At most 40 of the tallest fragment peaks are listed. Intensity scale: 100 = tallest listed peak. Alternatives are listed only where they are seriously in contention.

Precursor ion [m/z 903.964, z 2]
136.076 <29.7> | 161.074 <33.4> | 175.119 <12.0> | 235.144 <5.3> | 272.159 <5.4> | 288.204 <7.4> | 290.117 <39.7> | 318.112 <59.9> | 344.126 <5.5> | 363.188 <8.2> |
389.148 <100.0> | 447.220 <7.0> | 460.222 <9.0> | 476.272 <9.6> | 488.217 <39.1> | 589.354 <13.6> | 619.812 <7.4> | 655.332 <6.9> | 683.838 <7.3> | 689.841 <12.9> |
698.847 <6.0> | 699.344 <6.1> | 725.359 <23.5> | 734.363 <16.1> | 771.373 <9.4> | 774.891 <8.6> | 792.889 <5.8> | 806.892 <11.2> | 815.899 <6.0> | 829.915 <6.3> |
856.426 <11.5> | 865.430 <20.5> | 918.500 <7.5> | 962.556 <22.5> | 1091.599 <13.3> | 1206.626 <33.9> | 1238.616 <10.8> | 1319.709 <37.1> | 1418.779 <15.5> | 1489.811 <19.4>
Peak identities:
363.188	y(3)
476.272	y(4)
589.354	y(5)
962.556	y(8)
1091.599	y(9)
1206.626	y(10)
1319.709	y(11)
1418.779	y(12)
1489.811	y(13)
318.112	b(2)
389.148	b(3)
488.217	b(4)
161.074	a(1)
290.117	a(2)
460.222	a(4)
136.076	imm Y
Call: (cam)-MEAVLDEPYILLTDK (65%); or ME(cam)AVLDEPYILLTDK (5%); or something unlisted (30%)
Measured neutral mass: 1805.913 Da

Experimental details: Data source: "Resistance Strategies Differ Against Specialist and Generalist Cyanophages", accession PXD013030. The sample: organism: Synechococcus; treatment: cyanophage infection. Protease: trypsin. Measured on Q Exactive (HCD).